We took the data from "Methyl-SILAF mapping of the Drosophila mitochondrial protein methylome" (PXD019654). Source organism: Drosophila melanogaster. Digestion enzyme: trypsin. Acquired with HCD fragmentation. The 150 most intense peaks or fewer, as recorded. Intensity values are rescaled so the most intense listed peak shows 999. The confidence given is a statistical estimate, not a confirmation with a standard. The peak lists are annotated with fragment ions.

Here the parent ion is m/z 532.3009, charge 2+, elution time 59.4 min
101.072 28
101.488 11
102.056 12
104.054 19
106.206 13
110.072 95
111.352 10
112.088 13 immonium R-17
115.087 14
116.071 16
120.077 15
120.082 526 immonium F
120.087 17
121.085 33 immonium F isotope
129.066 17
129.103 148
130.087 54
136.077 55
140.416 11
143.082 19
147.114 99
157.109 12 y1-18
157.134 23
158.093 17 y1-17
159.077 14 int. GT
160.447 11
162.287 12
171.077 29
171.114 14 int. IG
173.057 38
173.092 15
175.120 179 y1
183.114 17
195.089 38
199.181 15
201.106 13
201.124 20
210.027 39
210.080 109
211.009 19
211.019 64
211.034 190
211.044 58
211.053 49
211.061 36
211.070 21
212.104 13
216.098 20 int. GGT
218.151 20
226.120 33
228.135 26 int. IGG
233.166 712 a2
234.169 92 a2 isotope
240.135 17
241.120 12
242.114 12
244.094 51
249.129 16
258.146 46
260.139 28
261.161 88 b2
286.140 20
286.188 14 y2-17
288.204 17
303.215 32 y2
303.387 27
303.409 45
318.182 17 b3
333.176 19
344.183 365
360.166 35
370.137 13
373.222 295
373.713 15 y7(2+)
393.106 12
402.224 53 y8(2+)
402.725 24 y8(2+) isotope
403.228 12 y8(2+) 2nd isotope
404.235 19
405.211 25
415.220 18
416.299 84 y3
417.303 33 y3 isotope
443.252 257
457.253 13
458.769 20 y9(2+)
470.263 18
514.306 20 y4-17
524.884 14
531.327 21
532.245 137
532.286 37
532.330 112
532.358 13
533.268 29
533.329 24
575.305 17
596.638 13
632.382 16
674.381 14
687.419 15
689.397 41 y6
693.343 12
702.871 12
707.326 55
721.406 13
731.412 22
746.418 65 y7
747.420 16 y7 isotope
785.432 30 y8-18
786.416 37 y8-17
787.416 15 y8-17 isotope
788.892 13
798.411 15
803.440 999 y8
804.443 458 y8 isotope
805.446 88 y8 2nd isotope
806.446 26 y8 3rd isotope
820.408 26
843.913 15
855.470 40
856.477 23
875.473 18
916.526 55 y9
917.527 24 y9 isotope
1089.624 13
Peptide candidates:
- FIGGGTDIKR [0.99]
Modified residues: none; Elemental formula: C47H78N14O14; Explained intensity: 52%; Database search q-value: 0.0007; Protein's organism: Drosophila melanogaster; Stretches of unproven order: G5-D7